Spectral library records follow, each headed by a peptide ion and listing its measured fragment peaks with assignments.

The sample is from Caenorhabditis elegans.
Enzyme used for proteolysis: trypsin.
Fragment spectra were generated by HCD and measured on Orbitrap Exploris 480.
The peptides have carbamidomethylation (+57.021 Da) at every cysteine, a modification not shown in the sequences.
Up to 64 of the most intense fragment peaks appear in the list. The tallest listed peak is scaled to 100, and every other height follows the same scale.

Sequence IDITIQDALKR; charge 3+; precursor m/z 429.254
129.102 ... 9
130.065 ... 10
130.085 ... 5
132.080 ... 13
147.112 ... 12
157.134 ... 5
159.074 ... 6
159.090 ... 45
170.059 ... 57
171.148 ... 4
175.118 ... 23 = y1
183.112 ... 15
187.086 ... 6
187.143 ... 65 = internal IT-CO
197.127 ... 6 = internal IT-H2O
199.144 ... 10
200.142 ... 8 = y3-NH3^2
201.122 ... 87 = a2
215.137 ... 28 = internal IT
227.156 ... 4
229.117 ... 57 = b2
244.129 ... 4
255.148 ... 27
262.139 ... 19
272.174 ... 48
283.143 ... 12
294.135 ... 4
300.168 ... 18
303.214 ... 7 = y2
310.212 ... 5
312.155 ... 20 = internal DIT-H2O
312.227 ... 5
330.163 ... 22 = internal DIT
343.196 ... 4 = internal TIQ
354.220 ... 6
356.707 ... 12 = y6-H2O^2
357.202 ... 14 = y6-NH3^2
361.207 ... 29
365.713 ... 15 = y6^2
382.208 ... 4
413.239 ... 5
416.297 ... 6 = y3
421.241 ... 36
422.253 ... 26 = y7^2
422.540 ... 7
422.871 ... 14
425.236 ... 8 = b4-H2O
460.273 ... 25
472.777 ... 55 = y8^2
473.787 ... 6
487.333 ... 26 = y4
520.318 ... 4 = y9-H2O^2
529.324 ... 22 = y9^2
529.815 ... 17
559.342 ... 73
586.828 ... 28 = y10^2
602.358 ... 52 = y5
672.424 ... 52
673.436 ... 6
712.404 ... 5 = y6-H2O
713.392 ... 12 = y6-NH3
730.416 ... 100 = y6
843.497 ... 41 = y7
944.544 ... 40 = y8
Probability: 99%

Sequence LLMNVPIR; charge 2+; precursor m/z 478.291
120.081 ... 19
129.101 ... 12
136.075 ... 28
147.112 ... 13
175.119 ... 14 = y1
199.180 ... 65 = a2
227.174 ... 30 = b2
233.165 ... 9
265.118 ... 12
293.113 ... 7
368.228 ... 12 = y3-NH3
385.256 ... 28 = y3
421.255 ... 26
484.329 ... 7 = y4
598.364 ... 45 = y5
662.422 ... 7
675.401 ... 6
729.403 ... 100 = y6
745.442 ... 7
841.501 ... 8
842.496 ... 27 = y7
Probability: 99%